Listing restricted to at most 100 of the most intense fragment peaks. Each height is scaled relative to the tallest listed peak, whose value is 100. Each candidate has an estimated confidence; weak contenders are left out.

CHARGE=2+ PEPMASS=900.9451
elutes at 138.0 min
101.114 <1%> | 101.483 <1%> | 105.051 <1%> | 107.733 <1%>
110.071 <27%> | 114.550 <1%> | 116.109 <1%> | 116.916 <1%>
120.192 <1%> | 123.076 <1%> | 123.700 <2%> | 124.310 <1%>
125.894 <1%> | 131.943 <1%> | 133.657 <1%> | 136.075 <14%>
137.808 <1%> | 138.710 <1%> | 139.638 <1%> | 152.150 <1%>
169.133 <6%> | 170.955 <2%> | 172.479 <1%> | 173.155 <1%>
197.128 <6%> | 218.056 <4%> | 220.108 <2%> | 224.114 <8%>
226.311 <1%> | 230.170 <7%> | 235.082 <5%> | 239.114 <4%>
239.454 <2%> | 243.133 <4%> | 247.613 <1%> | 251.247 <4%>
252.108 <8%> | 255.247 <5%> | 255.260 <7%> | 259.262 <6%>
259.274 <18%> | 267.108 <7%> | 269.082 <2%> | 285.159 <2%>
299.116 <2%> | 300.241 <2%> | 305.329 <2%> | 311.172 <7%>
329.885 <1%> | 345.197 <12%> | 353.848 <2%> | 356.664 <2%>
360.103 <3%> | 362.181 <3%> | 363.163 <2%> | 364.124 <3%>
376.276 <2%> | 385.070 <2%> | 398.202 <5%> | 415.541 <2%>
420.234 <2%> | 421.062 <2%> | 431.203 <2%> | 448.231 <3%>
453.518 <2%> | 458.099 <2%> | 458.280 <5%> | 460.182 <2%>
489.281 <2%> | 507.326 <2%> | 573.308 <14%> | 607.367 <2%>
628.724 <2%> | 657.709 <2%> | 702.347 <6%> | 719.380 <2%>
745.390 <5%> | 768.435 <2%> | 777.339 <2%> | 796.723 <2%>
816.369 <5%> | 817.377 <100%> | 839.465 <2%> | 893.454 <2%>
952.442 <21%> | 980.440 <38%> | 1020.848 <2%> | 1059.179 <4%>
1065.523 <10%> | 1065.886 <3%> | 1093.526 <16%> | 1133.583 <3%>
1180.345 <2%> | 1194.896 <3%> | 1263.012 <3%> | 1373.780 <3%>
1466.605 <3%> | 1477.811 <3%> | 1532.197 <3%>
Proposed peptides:
1) (tmt)-DIDEDYLPVNHEL: 0.99
Error: -1.3 ppm
Intensity explained: 64%
Backbone bonds with an ion: 8 of 12
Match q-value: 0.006
Precursor neutral mass: 1799.876 Da
Termini: one end was not made by the enzyme
Matched peaks:
110.071	immonium H
136.075	immonium Y
169.133	int(PV-CO)
197.128	int(PV)
224.114	int(NH-CO)
230.170	tag ion
239.114	int(HE-CO)
243.133	y2-H2O
252.108	int(NH)
267.108	int(HE)
311.172	int(PVN)
345.197	b1
360.103	int(DED)
398.202	y3
448.231	int(PVNH)
458.280	b2
573.308	b3
702.347	b4
817.377	b5
952.442	a6
980.440	b6
1065.523	a7
1093.526	b7

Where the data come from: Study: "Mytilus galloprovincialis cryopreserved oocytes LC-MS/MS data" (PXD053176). Source organism: Mytilus galloprovincialis. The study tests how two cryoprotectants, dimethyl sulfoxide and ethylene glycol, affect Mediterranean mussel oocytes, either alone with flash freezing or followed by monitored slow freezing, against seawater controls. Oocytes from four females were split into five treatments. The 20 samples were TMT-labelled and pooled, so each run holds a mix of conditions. For digestion, trypsin was used. Instrument used: LTQ Orbitrap Elite.